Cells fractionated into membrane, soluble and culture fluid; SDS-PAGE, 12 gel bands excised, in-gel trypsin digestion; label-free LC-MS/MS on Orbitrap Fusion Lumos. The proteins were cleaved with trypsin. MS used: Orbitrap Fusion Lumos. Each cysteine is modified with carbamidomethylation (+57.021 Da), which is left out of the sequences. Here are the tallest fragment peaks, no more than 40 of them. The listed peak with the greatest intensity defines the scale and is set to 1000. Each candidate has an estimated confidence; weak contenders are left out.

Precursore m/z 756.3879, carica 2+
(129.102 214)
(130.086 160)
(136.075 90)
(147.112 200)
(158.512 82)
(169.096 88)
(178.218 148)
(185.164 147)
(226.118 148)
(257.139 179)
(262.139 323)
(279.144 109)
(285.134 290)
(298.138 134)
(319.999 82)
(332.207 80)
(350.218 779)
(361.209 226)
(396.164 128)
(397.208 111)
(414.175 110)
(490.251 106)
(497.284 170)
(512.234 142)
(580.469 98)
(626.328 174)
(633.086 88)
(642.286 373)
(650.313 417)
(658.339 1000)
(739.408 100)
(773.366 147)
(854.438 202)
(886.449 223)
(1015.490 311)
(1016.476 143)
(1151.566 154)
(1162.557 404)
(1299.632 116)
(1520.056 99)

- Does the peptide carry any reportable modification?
  No, nothing to report.

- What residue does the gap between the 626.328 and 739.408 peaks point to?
  A difference of 113.080 is observed; it matches leucine or isoleucine (L/I), residue mass 113.084.

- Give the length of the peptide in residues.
  Its length is 13 residues.

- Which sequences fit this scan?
  #1 VIHFEIDPAEVDK: 0.99

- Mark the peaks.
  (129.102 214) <y1-H2O>
(130.086 160) <y1-NH3>
(136.075 90) <n/a>
(147.112 200) <y1>
(158.512 82) <n/a>
(169.096 88) <internal-PA>
(178.218 148) <n/a>
(185.164 147) <a2>
(226.118 148) <n/a>
(257.139 179) <internal-HF-CO>
(262.139 323) <y2>
(279.144 109) <n/a>
(285.134 290) <internal-HF>
(298.138 134) <internal-PAE>
(319.999 82) <n/a>
(332.207 80) <b3-H2O>
(350.218 779) <b3>
(361.209 226) <y3>
(396.164 128) <internal-HFE-H2O>
(397.208 111) <internal-IDPA>
(414.175 110) <internal-HFE>
(490.251 106) <y4>
(497.284 170) <b4>
(512.234 142) <internal-PAEVD>
(580.469 98) <n/a>
(626.328 174) <b5>
(633.086 88) <n/a>
(642.286 373) <n/a>
(650.313 417) <y11++>
(658.339 1000) <y6>
(739.408 100) <b6>
(773.366 147) <y7>
(854.438 202) <b7>
(886.449 223) <y8>
(1015.490 311) <y9>
(1016.476 143) <n/a>
(1151.566 154) <b10>
(1162.557 404) <y10>
(1299.632 116) <n/a>
(1520.056 99) <n/a>

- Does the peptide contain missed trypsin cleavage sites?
  Count: 0.